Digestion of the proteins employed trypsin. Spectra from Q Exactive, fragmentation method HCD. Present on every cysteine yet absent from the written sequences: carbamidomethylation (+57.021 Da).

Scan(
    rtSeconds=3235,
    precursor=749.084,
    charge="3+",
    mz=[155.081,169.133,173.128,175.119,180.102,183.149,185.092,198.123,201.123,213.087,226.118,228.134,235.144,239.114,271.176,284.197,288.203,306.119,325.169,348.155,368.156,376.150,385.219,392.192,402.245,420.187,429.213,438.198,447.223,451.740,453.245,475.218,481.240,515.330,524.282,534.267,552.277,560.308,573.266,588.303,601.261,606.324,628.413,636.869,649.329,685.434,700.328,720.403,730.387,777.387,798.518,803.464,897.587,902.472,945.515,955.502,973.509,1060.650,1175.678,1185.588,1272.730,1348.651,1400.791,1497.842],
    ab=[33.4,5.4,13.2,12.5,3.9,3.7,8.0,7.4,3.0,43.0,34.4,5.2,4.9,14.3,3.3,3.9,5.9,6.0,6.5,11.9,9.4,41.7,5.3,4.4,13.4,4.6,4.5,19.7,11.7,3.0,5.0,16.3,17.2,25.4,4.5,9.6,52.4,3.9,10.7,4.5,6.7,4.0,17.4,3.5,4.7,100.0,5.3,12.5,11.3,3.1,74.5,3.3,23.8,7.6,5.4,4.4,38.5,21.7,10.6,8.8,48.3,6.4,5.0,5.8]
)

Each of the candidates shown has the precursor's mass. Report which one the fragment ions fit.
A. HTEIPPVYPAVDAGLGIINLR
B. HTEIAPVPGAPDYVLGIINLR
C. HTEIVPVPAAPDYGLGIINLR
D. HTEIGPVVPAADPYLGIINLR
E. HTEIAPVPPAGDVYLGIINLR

Candidate B: HTEIAPVPGAPDYVLGIINLR. The counts of b and y ions that match are 10 for A, 25 for B, 10 for C, 10 for D and 18 for E.

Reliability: 0.99
Matched peaks: [(175.12, "y1"), (288.20, "y2"), (402.25, "y3"), (515.33, "y4"), (628.41, "y5"), (685.43, "y6"), (798.52, "y7"), (897.59, "y8"), (1060.65, "y9"), (1175.68, "y10"), (1272.73, "y11"), (636.87, "y11²⁺"), (1400.79, "y13"), (1497.84, "y14"), (239.11, "b2"), (368.16, "b3"), (481.24, "b4"), (552.28, "b5"), (649.33, "b6"), (325.17, "b6²⁺"), (902.47, "b9"), (451.74, "b9²⁺"), (973.51, "b10"), (1185.59, "b12"), (1348.65, "b13"), (271.18, "y2-NH3"), (385.22, "y3-NH3"), (534.27, "b5-H2O"), (730.39, "b7-H2O"), (955.50, "b10-H2O"), (453.25, "a4"), (524.28, "a5"), (945.52, "a10"), (155.08, "internal-PG"), (185.09, "internal-PD-CO"), (213.09, "internal-PD"), (226.12, "internal-PGA"), (228.13, "internal-IN"), (284.20, "internal-LGI"), (376.15, "internal-PDY"), (438.20, "internal-PGAPD"), (475.22, "internal-PDYV"), (588.30, "internal-PDYVL"), (601.26, "internal-PGAPDY")]